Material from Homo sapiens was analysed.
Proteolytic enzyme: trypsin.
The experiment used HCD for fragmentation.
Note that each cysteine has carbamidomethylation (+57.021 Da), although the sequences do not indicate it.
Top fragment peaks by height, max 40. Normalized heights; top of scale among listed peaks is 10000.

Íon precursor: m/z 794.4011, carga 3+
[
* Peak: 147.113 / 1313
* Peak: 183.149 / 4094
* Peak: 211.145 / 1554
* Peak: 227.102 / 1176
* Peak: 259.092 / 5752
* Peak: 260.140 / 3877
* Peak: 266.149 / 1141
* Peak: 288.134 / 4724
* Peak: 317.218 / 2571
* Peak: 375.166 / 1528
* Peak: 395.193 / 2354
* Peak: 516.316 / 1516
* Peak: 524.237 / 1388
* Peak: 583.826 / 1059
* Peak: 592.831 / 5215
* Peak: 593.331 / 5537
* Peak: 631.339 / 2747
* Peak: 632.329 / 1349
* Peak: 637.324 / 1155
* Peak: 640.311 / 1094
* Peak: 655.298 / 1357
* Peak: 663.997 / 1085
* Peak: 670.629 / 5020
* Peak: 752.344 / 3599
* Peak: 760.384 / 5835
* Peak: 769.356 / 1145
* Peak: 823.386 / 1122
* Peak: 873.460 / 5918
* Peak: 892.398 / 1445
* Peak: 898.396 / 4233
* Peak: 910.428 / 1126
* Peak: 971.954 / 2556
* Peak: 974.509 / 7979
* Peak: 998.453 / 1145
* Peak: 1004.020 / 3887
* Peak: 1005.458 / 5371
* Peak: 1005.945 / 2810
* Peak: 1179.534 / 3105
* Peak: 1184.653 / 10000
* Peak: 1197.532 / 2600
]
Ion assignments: 1184.653 y11; 974.509 y9; 873.460 y8; 760.384 y7; 259.092 internal EE; 593.331 y11++ 13C; 592.831 y11++; 288.134 b2; 898.396 b8; 183.149 internal PL-CO; 1004.020 y19++; 260.140 a2; 1179.534 b11-H2O; 631.339 y6; 1197.532 b11; 317.218 y3; 395.193 internal PPAE; 211.145 internal PL; 375.166 b3; 516.316 y5; 524.237 internal PPAEE; 655.298 internal PAEELD; 147.113 y1; 637.324 internal PPAEEL; 769.356 b7; 266.149 internal PPA; 640.311 b6; 583.826 y11-H2O++
Hits:
- TWSPPAEELDAPLTLQ(+0.98)DAQGLK, probability 0.98
Mods: deamidation on Q16
Chemical formula: C106H165N25O37
Calculated mass: 2380.1798 Da
Explained intensity: 77%
Backbone bonds with an ion: 13 of 21